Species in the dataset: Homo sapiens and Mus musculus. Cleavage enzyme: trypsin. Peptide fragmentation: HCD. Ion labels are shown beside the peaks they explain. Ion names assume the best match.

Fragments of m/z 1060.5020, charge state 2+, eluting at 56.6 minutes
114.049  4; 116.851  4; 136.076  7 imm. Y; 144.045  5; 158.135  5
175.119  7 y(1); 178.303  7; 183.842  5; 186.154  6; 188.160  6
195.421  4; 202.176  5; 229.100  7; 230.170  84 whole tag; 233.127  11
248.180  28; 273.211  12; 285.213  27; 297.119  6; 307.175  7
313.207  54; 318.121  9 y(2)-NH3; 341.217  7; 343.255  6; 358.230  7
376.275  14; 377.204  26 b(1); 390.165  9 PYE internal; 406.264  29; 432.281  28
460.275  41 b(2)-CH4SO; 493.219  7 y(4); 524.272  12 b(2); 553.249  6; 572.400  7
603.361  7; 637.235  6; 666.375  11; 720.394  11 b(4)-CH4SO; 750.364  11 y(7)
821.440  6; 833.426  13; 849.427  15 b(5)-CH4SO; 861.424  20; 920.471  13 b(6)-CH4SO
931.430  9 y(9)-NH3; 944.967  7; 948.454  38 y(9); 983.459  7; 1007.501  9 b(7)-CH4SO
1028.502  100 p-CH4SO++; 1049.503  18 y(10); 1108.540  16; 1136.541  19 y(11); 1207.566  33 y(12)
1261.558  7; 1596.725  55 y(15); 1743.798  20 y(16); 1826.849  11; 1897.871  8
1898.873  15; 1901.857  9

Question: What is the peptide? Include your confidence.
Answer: {"(tmt)-M(ox)FPYEASTPTGISASC(cam)R": 0.99}

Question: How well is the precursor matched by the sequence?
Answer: Taking 1060.5031 as the calculated m/z, the error equals -1.1 ppm.